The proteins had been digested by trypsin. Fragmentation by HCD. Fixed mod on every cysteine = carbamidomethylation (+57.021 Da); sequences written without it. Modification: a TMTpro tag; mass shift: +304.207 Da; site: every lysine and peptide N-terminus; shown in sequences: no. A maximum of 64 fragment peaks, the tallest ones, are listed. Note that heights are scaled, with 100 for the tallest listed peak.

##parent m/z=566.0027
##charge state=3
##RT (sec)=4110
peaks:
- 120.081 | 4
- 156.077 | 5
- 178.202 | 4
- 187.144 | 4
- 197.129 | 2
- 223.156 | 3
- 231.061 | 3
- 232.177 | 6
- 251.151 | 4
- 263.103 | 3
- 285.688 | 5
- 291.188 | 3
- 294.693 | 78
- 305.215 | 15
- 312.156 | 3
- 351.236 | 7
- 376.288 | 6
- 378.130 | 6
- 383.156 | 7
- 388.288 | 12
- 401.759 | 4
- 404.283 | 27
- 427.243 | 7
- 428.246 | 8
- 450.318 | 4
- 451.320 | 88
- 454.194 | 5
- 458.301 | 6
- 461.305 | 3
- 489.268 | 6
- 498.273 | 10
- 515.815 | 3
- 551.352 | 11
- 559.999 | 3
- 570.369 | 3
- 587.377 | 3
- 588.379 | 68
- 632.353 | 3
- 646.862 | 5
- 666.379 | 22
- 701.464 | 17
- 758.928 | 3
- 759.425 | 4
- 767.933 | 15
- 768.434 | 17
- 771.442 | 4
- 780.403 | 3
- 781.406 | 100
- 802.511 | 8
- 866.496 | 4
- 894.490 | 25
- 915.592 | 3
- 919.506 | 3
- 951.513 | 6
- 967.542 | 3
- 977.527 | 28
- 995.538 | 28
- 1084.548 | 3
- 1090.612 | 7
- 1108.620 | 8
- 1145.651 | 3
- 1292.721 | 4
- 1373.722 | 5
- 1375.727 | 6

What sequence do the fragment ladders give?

The precursor's neutral mass is 1694.986 Da, given m/z 566.0027 and charge 3+.

y series | from C-terminus | start H2O + H+ (19.018):
y1 451.320: +432.302 = K(+304.21)
y2 588.379: +137.059 = H
y3 701.464: +113.085 = L/I
y4 802.511: +101.047 = T
y5 915.592: +113.081 = L/I
y7 1145.651: +230.059 = perhaps D + D
y8 1292.721: +147.070 = F
Gap from the last y ion to MH+: 403.27 = V with the terminal +304.21

b series, read from the N-terminus, starting from a proton (1.007):
b1 404.283: +403.276 = V with the terminal +304.21
b2 551.352: +147.069 = F
b3 666.379: +115.027 = D
b4 781.406: +115.027 = D
b5 894.490: +113.084 = L/I
b6 995.538: +101.048 = T
b7 1108.620: +113.082 = L/I
Step from the last b ion to MH+ less water: 569.36 = perhaps H + K(+304.21) (order unknown)

VFDDLTLHK, calculated mass 1694.985 Da, is the peptide that was matched. The masses do not tell L from I, so that choice is not read from the ladders.

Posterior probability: 99%
Peak annotations:
m/z 120.081: imm(F)
m/z 223.156: internal LH-CO
m/z 231.061: internal DD
m/z 251.151: internal LH
m/z 263.103: internal FD
m/z 294.693: y2++
m/z 305.215: whole tag
m/z 351.236: y3++
m/z 376.288: a1
m/z 378.130: internal FDD
m/z 401.759: y4++
m/z 404.283: b1
m/z 451.320: y1
m/z 458.301: y5++
m/z 515.815: y6++
m/z 551.352: b2
m/z 559.999: p-H2O+++
m/z 570.369: y2-H2O
m/z 588.379: y2
m/z 646.862: y8++
m/z 666.379: b3
m/z 701.464: y3
m/z 781.406: b4
m/z 802.511: y4
m/z 866.496: a5
m/z 894.490: b5
m/z 915.592: y5
m/z 967.542: a6
m/z 977.527: b6-H2O
m/z 995.538: b6
m/z 1090.612: b7-H2O
m/z 1108.620: b7
m/z 1145.651: y7
m/z 1292.721: y8